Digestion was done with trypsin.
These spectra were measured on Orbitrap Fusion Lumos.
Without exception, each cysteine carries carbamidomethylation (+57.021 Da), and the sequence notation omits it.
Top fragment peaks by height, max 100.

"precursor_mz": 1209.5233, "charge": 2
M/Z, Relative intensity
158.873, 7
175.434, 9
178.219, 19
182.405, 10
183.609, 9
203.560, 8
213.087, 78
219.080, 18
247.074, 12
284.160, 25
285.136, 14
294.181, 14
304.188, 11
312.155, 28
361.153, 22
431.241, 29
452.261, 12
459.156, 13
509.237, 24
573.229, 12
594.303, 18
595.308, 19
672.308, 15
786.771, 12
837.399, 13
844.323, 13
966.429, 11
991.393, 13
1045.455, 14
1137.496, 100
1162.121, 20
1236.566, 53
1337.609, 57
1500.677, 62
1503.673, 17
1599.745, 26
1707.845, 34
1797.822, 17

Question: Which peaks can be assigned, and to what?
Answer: y2 294.18 | y3 431.24 | y4 594.30 | y7 966.43 | y9 1137.50 | y10 1236.57 | y11 1337.61 | y12 1500.68 | y13 1599.75 | b2 247.07 | b4 459.16 | a2 219.08 | int PD 213.09 | int HF 285.14 | int PDV 312.16 | int VGGM(+15.99) 361.15

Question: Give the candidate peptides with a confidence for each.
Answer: DMPDVGGM(+15.99)VYTVGNEQDYHFK (0.99)

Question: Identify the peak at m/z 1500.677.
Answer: The peak at m/z 1500.677 comes from y12, that is, the last 12 residues (YTVGNEQDYHFK), charge 1+.